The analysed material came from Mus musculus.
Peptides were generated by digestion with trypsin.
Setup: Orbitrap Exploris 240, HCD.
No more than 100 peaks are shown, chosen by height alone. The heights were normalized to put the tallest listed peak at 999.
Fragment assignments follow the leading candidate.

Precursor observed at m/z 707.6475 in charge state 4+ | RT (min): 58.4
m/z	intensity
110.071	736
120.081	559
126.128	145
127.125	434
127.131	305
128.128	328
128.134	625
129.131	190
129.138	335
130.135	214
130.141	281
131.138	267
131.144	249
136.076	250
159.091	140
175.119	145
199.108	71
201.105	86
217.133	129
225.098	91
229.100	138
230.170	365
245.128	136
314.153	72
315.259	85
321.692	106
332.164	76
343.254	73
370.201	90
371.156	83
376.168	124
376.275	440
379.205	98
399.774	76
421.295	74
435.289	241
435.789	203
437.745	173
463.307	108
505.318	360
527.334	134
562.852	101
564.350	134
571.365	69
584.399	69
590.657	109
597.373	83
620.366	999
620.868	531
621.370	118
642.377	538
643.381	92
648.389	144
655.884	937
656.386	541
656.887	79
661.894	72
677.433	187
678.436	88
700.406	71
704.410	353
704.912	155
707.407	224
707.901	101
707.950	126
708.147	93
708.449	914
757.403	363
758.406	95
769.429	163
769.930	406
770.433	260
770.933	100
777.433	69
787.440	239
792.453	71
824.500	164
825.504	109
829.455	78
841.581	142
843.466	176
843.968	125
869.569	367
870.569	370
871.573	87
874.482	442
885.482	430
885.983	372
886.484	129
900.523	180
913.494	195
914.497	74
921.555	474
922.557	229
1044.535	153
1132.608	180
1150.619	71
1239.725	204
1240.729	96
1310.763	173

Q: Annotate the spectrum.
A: 175.119 is y1; 564.350 is y4; 677.433 is y5; 824.500 is y6; 921.555 is y7; 343.254 is b1; 584.399 is b3; 597.373 is b6(2+); 661.894 is b7(2+); 792.453 is b9(2+); 885.482 is b11(2+); 590.657 is b11(3+); 1132.608 is b15(2+); 315.259 is a1; 379.205 is int LQH; 110.071 is H immonium; 120.081 is F immonium; 136.076 is Y immonium; 230.170 is intact tag; 126.128 is tag reporter; 127.125 is tag reporter; 127.131 is tag reporter; 128.128 is tag reporter; 128.134 is tag reporter; 129.131 is tag reporter; 129.138 is tag reporter; 130.135 is tag reporter; 130.141 is tag reporter; 131.138 is tag reporter; 131.144 is tag reporter; 678.436 is y5+i; 825.504 is y6+i; 885.983 is b11(2+)+i; 886.484 is b11(2+)+2i; 922.557 is y7+i

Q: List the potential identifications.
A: (tmt)-ILQHK(tmt)DEFNADHPFIYIIR
Confidence: 99%
Alternative assignments: none in contention